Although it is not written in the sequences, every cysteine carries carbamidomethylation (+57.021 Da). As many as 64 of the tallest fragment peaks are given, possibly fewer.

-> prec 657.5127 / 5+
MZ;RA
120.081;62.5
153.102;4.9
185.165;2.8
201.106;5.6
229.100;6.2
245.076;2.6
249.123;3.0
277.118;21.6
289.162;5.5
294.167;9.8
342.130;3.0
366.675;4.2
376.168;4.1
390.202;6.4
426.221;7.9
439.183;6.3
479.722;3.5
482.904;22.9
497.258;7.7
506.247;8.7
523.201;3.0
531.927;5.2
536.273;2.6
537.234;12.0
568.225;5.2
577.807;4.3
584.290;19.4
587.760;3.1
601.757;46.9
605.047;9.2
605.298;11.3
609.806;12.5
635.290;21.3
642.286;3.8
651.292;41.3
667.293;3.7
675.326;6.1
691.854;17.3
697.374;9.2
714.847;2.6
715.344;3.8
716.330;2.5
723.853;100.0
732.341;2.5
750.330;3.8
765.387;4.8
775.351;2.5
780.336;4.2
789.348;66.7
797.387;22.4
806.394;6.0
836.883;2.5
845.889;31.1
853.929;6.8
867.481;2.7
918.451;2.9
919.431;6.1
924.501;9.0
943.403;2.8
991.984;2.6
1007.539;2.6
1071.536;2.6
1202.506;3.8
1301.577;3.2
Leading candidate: RHPDEPPEDEVFELFPMFM[Oxidation]GGLLSAHNR
Confidence: 0.99
Modifications: oxidation on M19; Molecular formula: C146H215N39O44S2; Calculated mass: 3282.5227 Da; Share of listed intensity explained: 93%; Bond coverage: 22 of 27; Source protein: NLR family member X1 (NLRX1, Q86UT6); Residues: 609-636; Taxon: Homo sapiens
Marked peaks:
289.162 y2
426.221 y3
497.258 y4
584.290 y5
697.374 y6
867.481 y8
924.501 y9
1071.536 y10
536.273 y10(2+)
609.806 y11(2+)
675.326 y12(2+)
723.853 y13(2+)
482.904 y13(3+)
797.387 y14(2+)
531.927 y14(3+)
853.929 y15(2+)
918.451 y16(2+)
991.984 y17(2+)
294.167 b2
506.247 b4
635.290 b5
732.341 b6
366.675 b6(2+)
479.722 b8(2+)
537.234 b9(2+)
1202.506 b10
601.757 b10(2+)
1301.577 b11
651.292 b11(2+)
789.348 b13(2+)
845.889 b14(2+)
919.431 b15(2+)
1007.539 y10-64
577.807 y11-64(2+)
691.854 y13-64(2+)
714.847 y13-18(2+)
715.344 y13-17(2+)
765.387 y14-64(2+)
642.286 b11-18(2+)
780.336 b13-18(2+)
836.883 b14-18(2+)
201.106 int PM-28
229.100 int PM
245.076 int DE
249.123 int FE-28
277.118 int FE
342.130 int PDE
376.168 int FPM
390.202 int FEL
439.183 int PDEP
523.201 int PMFM[Oxidation]
568.225 int PPEDE
667.293 int PPEDEV
120.081 imm F

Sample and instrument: Sample from Homo sapiens. Protein digestion was performed with trypsin. Fragment ions were generated by HCD.